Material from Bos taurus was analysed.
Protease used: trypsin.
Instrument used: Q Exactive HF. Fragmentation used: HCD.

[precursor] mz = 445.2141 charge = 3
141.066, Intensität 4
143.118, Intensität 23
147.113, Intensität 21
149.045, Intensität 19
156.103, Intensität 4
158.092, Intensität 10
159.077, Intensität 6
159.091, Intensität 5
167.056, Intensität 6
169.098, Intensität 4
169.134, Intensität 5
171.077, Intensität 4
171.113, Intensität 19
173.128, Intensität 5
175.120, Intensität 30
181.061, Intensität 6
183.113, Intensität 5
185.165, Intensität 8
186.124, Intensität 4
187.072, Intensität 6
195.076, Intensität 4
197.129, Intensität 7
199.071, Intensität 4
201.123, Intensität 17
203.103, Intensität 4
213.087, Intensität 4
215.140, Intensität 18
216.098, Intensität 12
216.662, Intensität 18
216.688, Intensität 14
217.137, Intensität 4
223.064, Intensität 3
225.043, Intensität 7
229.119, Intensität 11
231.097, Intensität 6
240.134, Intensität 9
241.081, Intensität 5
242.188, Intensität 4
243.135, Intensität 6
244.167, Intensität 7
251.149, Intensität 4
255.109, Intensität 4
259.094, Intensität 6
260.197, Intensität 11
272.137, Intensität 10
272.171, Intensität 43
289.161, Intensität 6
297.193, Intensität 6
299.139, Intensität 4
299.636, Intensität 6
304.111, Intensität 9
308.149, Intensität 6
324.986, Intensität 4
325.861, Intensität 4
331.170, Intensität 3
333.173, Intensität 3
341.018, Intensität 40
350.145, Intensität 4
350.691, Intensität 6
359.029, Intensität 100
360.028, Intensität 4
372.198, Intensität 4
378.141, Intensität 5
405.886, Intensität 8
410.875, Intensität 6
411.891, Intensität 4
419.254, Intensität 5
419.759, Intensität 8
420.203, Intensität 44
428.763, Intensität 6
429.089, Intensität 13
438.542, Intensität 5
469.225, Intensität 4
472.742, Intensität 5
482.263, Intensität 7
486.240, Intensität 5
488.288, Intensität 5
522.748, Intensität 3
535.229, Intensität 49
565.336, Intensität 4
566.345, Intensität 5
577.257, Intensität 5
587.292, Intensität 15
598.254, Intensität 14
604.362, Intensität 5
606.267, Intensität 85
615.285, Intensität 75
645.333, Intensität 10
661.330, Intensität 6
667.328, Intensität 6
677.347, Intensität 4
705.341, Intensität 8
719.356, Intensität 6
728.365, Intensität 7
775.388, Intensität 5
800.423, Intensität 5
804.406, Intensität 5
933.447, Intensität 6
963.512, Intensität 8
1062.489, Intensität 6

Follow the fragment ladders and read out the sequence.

In neutral form, the 3+ precursor at m/z 445.2141 has a mass of 1332.620 Da.

y series read C-terminus first; origin at water plus a proton (19.018):
y1 175.120: +156.102 = R
y2 289.161: +114.041 = N
y3 420.203: +131.042 = M
y4 535.229: +115.026 = D
y5 606.267: +71.038 = A
y6 719.356: +113.089 = L/I
Gap from the last y ion to MH+: 614.27 = unidentified residues

b ions read from the N-terminal end; the starting point is a proton (1.007):
b2 216.098: +215.091 = a gap, perhaps N + T, or Q + S
b3 372.198: +156.100 = R
b4 486.240: +114.042 = N
b5 615.285: +129.045 = E
b6 728.365: +113.080 = L/I

The steps fix <gap 215.091>RNELADMNR, where a mass stands for residues that they leave open. L stands for leucine or isoleucine, which have the same mass.

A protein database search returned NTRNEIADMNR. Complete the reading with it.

NT accounts for the 215.091 gap (calc. 215.091).
Total: 1332.620 Da calculated, 1332.620 Da from the precursor.

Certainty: high
Fragment matches: 158.092 y1-NH3; 175.120 y1; 199.071 b2-NH3; 216.098 b2; 272.137 y2-NH3; 289.161 y2; 299.139 b5-H2O++; 299.636 b5-NH3++; 308.149 b5++; 372.198 b3; 420.203 y3; 486.240 b4; 535.229 y4; 587.292 a5; 598.254 b5-NH3; 606.267 y5; 615.285 b5; 719.356 y6; 728.365 b6